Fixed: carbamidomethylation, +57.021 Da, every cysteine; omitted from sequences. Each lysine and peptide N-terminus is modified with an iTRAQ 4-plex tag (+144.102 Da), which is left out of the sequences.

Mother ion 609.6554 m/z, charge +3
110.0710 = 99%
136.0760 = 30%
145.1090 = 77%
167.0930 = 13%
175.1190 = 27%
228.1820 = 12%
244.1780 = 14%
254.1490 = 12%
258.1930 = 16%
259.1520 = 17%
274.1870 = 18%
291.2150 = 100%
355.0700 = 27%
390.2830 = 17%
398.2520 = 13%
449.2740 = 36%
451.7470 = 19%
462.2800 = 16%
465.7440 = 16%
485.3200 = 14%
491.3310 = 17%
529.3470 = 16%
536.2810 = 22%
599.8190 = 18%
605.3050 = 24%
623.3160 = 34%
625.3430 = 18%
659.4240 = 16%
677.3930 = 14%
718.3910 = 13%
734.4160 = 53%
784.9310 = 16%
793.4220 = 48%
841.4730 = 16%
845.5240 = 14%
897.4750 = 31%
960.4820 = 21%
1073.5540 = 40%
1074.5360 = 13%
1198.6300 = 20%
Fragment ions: y1 +K 291.22 | y2 +V 390.28 | y3 +T 491.33 | y5 +GE 677.39 | y6 +G 734.42 | y7 +Y 897.48 | b1 +V 244.18 | b3 +YE 536.28 | b4 +S 623.32 | b6 +IG 793.42 | b7^2 +H 465.74 | y1-NH3 274.19 | y9-H2O 1073.55 | y9-NH3 1074.54 | b4-H2O 605.31 | b5-H2O 718.39 | imm H 110.07 | imm Y 136.08 | tag ion 145.11
Putative peptide: VYESIGHYGGETVK 0.99
Explained intensity: 64%; Backbone bonds with an ion: 10 of 13; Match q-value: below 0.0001; Source protein: Protein PALS1 (Pals1, Q9JLB2); Residues: 242-255

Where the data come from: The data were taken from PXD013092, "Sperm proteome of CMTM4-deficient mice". The sample under study is from Mus musculus. Sample conditions: material: sperm; itraq mix: Cmtm4 knockout and wild type. enzyme=trypsin. Mass spectrometer: Q Exactive.